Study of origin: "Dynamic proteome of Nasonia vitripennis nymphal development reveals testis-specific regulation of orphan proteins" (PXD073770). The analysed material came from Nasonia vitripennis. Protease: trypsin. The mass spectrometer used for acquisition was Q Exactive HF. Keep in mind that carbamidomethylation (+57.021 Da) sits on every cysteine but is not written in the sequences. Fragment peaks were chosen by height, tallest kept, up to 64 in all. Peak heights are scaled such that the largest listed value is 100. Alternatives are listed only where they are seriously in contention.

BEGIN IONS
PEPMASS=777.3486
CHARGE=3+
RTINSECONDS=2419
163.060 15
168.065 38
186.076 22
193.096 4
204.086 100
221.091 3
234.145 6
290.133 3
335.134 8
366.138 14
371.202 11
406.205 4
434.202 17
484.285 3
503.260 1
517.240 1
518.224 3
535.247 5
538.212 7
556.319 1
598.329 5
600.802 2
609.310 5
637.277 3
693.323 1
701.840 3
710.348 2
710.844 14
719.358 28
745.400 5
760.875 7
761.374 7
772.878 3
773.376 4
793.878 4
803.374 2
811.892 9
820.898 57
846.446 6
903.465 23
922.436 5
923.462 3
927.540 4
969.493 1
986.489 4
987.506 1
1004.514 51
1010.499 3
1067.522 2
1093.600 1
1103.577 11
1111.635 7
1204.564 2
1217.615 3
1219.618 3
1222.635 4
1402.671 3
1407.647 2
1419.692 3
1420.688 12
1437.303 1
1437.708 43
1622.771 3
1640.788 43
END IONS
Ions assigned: 234.145: y(2), 371.202: y(3), 484.285: y(4), 598.329: y(5), 745.400: y(6), 846.446: y(7), 903.465: y(8), 1004.514: y(9), 1103.577: y(10), 1217.615: y(11), 609.310: y(11)++, 221.091: b(2), 335.134: b(3), 434.202: b(4), 535.247: b(5), 693.323: b(7), 1067.522: b(10), 1204.564: b(11), 986.489: y(9)-H2O, 600.802: y(11)-NH3++, 517.240: b(5)-H2O, 518.224: b(5)-NH3, 193.096: a(2), 406.205: a(4), 168.065: HexNAc-2H2O, 186.076: HexNAc-H2O, 204.086: HexNAc, 366.138: HexHexNAc, 719.358: Y0++, 820.898: Y1++, 922.436: Y2++, 1437.708: Y0, 1640.788: Y1
Putative peptide: GYN[Glycan:HexNAc2Hex3]VTGTFNIHSK (prob. 0.90)
Mods: an N-glycan of composition HexNAc2Hex3 on N3
Molecular formula: C98H152N20O45
Mass error: +0.8 ppm
Share of listed intensity explained: 80%
Cleavages seen: 10 of 12
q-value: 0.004
Source protein: Apolipophorins (100120378, A0A7M7G5E8)
Precursor neutral mass: 2329.024 Da